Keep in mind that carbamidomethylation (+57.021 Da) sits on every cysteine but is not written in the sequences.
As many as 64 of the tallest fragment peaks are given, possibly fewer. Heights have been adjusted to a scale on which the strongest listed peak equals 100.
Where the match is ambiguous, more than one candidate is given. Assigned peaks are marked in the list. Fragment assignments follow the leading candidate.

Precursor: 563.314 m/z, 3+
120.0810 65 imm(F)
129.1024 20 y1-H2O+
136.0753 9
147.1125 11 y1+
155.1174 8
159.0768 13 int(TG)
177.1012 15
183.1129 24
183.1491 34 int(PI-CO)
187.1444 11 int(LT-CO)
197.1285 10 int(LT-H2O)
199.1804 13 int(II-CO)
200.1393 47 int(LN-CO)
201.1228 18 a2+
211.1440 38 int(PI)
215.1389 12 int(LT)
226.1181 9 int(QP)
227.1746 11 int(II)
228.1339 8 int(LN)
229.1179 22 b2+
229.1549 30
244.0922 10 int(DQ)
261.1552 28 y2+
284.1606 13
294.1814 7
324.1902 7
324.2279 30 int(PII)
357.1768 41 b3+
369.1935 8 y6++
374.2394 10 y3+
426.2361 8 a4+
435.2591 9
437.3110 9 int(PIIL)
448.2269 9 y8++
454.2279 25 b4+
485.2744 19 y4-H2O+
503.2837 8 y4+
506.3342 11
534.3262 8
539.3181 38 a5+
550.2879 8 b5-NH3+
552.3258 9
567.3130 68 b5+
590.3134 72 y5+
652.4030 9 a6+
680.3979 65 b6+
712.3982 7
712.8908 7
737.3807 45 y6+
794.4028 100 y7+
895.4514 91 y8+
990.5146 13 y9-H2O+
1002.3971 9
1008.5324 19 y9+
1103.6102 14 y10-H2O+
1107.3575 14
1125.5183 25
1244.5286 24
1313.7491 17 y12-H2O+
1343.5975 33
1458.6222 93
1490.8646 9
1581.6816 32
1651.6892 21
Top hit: LDQPIILTGFST[+27.9949]LNK
Assignment confidence: 0.80
Other contenders: LDQPIILTGFS[+27.9949]TLNK (prob. 0.05)
Localization is not certain.
Precursor neutral mass: 1686.920 Da

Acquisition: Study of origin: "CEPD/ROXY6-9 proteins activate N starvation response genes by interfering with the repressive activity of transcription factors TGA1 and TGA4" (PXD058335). Sample organism: Arabidopsis thaliana. Sample conditions: strain: Col-0; material: root; treatment: biotin 150 µM, 1 h; extract: streptavidin pull-down of biotinylated proteins. Proteins were subjected to digestion with trypsin. Mass spectrometer: Q Exactive HF. Charge deconvolution was applied to those fragments whose charge was readable.